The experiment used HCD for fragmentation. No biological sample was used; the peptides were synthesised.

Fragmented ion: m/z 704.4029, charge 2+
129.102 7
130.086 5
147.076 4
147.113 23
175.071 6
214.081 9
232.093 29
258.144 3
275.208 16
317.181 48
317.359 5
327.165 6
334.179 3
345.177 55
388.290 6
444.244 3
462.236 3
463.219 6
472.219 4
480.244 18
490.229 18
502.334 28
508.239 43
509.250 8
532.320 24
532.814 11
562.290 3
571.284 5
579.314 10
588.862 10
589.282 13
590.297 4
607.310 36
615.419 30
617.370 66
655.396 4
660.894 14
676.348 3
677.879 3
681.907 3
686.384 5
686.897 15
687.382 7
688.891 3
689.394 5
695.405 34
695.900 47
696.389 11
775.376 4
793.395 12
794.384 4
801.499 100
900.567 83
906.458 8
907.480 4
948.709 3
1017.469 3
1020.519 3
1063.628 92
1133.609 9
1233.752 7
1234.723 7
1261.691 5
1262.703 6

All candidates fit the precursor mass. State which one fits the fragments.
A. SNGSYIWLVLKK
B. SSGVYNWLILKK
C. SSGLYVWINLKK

C, SSGLYVWINLKK. For the b and y ions, the match counts are 7 for A, 12 for B and 21 for C.

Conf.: 99%
Peaks accounted for:
129.102 y_1-18
130.086 y_1-17
147.076 a_2
147.113 y_1
175.071 b_2
214.081 b_3-18
232.093 b_3
258.144 int(SGL)
275.208 y_2
317.181 a_4
327.165 b_4-18
334.179 int(GLY)
345.177 b_4
388.290 y_3
480.244 a_5
490.229 b_5-18
502.334 y_4
508.239 b_5
532.320 y_8^2+
579.314 a_6
588.862 y_9^2+
607.310 b_6
615.419 y_5
617.370 y_10^2+
660.894 y_11^2+
695.405 prec-18^2+
775.376 b_7-18
793.395 b_7
801.499 y_6
900.567 y_7
1020.519 b_9
1063.628 y_8
1133.609 b_10
1261.691 b_11
1262.703 b_11 M+1